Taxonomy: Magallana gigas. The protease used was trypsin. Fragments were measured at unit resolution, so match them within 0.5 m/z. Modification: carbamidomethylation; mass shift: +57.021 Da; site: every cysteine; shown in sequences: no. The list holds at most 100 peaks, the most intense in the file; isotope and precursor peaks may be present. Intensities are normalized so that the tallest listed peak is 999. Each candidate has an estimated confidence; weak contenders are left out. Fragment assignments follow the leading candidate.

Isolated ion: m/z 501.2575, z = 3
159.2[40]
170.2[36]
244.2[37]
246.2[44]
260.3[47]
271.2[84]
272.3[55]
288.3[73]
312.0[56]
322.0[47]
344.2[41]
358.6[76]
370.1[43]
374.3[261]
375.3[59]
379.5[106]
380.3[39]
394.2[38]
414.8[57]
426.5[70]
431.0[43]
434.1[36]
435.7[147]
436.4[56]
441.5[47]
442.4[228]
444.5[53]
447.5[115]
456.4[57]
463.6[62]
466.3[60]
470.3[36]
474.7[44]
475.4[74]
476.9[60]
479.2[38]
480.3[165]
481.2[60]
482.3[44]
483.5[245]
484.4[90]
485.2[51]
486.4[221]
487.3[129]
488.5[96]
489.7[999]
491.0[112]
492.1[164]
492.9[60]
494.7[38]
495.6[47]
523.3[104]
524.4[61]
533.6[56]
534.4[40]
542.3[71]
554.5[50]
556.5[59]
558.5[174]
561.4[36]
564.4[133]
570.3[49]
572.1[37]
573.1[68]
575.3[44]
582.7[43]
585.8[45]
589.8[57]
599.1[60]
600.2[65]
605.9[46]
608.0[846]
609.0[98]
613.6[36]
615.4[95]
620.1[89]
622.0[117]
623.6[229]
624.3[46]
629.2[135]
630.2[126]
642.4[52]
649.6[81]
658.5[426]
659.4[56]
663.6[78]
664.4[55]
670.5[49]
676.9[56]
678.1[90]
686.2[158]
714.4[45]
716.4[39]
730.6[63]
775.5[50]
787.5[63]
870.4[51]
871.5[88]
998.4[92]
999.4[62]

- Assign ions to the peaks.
  246.2,y2+
374.3,y3+
615.4,y5+
564.4,y9++
608.0,y10++
658.5,y11++
288.3,b2+
629.2,b10++
649.6,y11-H2O++
620.1,b10-H2O++

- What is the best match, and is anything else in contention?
  WTSFHLDQIQAR
ID confidence: high, 99%

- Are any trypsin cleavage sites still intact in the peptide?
  Missed cleavages: none.

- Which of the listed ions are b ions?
  b2 and b10.

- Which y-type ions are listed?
  y2, y3, y5, y9, y10 and y11.